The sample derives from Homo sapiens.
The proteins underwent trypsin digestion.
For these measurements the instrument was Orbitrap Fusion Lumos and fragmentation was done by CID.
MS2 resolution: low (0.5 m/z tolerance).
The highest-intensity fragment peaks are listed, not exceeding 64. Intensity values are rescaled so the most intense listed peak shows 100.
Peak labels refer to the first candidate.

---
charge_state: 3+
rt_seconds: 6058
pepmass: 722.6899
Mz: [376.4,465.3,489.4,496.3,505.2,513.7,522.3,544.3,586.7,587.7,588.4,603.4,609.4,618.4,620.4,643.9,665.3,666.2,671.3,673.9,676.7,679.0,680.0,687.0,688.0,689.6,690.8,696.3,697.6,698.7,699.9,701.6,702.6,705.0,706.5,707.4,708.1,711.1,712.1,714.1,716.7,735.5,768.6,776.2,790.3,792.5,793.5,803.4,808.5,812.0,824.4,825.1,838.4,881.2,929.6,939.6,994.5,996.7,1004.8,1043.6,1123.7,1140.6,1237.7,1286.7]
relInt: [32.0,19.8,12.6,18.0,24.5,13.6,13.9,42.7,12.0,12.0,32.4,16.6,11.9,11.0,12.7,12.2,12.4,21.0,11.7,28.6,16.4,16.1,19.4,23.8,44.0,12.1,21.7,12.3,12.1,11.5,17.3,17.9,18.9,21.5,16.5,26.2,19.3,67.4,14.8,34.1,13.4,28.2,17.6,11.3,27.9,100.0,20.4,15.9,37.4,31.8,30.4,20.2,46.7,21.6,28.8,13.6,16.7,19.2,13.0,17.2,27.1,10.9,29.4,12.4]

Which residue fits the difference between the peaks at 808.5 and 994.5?
The interval measures 186.0 and matches tryptophan (W), residue mass 186.1.

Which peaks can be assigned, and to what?
* 588.4 = y5
* 735.5 = y6
* 792.5 = y7
* 929.6 = y8
* 465.3 = y8^2+
* 1043.6 = y9
* 522.3 = y9^2+
* 680.0 = y11^2+
* 812.0 = y13^2+
* 544.3 = b3
* 707.4 = b4
* 808.5 = b5
* 994.5 = b6
* 1123.7 = b7
* 1237.7 = b8
* 688.0 = b9^2+
* 790.3 = b11^2+
* 939.6 = b14^2+
* 996.7 = b15^2+
* 679.0 = b9-H2O^2+
* 824.4 = b12-H2O^2+
* 793.5 = y7 isotope

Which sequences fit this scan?
[TMT6plex]-AQDYTWENHGFSLVNR
Match probability: 99%
Also possible: none

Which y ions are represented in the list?
y5, y6, y7, y8, y9, y11 and y13.

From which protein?
Sestrin-3 (SESN3, P58005), residues 351 to 366.